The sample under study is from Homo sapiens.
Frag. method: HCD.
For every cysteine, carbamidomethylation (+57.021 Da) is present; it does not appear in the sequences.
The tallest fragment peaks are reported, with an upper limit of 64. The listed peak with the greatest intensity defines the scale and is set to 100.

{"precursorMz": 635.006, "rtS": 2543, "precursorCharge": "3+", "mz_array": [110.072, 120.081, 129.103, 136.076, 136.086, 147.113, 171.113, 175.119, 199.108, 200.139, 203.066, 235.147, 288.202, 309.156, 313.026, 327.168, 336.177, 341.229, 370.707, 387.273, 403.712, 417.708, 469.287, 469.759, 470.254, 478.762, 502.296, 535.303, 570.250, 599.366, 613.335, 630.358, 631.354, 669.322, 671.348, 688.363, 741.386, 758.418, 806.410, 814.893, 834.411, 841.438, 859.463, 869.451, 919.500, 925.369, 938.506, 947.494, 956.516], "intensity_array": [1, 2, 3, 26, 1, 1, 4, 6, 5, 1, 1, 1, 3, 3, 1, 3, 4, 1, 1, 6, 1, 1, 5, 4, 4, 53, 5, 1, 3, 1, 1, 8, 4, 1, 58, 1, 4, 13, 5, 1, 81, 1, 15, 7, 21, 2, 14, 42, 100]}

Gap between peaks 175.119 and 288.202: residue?
The match is leucine or isoleucine (L/I): gap 113.083, residue mass 113.084.

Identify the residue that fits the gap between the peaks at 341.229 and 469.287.
The step is 128.058; glutamine (Q) has residue mass 128.059 and matches it.

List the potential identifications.
RIAQSDYIPTQQDVLR - 99%

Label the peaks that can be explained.
  175.119 y1
  288.202 y2
  387.273 y3
  502.296 y4
  630.358 y5
  758.418 y6
  859.463 y7
  956.516 y8
  478.762 y8++
  535.303 y9++
  341.229 b3
  469.287 b4
  235.147 b4++
  671.348 b6
  336.177 b6++
  834.411 b7
  417.708 b7++
  947.494 b8
  613.335 y5-NH3
  741.386 y6-NH3
  370.707 y6-H2O++
  938.506 y8-H2O
  469.759 y8-H2O++
  470.254 y8-NH3++
  327.168 b6-H2O++
  806.410 a7
  919.500 a8
  171.113 int PT-CO
  199.108 int PT
  203.066 int SD
  570.250 int PTQQD
  669.322 int PTQQDV
  136.076 Imm-Y

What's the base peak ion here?
m/z: 956.516 | Ion: y8 | Description: the last 8 residues (PTQQDVLR), charge 1+

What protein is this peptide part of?
Guanine nucleotide-binding protein G(i) subunit alpha-2 (GNAI2, P04899), residues 162 to 177.

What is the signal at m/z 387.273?
m/z 387.273 represents y3, namely the last 3 residues (VLR), charge 1+.